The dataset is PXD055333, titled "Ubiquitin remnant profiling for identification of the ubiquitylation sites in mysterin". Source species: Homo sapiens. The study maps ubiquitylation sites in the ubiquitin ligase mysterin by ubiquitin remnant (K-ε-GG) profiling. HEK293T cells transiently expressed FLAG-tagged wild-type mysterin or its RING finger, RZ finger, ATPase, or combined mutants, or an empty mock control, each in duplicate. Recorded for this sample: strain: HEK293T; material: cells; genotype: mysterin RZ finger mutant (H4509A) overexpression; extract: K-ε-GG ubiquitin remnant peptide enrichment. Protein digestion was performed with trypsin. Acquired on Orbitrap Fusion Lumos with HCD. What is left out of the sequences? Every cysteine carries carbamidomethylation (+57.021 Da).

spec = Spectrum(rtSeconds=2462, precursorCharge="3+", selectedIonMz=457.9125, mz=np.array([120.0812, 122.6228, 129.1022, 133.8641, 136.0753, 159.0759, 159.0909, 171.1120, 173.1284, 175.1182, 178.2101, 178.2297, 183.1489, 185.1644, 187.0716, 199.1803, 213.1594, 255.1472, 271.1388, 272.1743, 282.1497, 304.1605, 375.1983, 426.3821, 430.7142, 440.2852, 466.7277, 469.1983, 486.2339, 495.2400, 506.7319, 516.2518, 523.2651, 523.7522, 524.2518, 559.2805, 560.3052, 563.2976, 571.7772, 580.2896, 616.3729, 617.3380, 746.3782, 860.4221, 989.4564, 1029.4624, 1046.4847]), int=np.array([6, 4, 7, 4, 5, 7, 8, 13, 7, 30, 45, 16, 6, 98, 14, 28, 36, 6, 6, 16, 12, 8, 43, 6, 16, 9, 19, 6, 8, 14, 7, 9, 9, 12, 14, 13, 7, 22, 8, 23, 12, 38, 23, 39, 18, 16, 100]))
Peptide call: VLIGENEK(gg)AER - 99%
PTMs: a diglycine remnant of ubiquitin on K8 | Chemical formula: C57H98N18O21 | Calculated mass: 1370.7154 Da | Intensity explained: 66% | Backbone bonds with an ion: 9 of 10 | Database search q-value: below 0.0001 | Neutral mass: 1370.716 Da | Stretches of unproven order: V1-L2
Fragment ions: {"y1": 175.1182, "y2": 304.1605, "y3": 375.1983, "y4": 617.3380, "y5": 746.3782, "y6": 860.4221, "y6++": 430.7142, "y7": 989.4564, "y7++": 495.2400, "y8": 1046.4847, "y8++": 523.7522, "y9++": 580.2896, "b2": 213.1594, "y7-H2O++": 486.2339, "y8-NH3": 1029.4624, "y9-NH3++": 571.7772, "a2": 185.1644, "int. GE-CO": 159.0759, "int. IG": 171.1120, "int. GE": 187.0716, "y8++ isotope": 524.2518}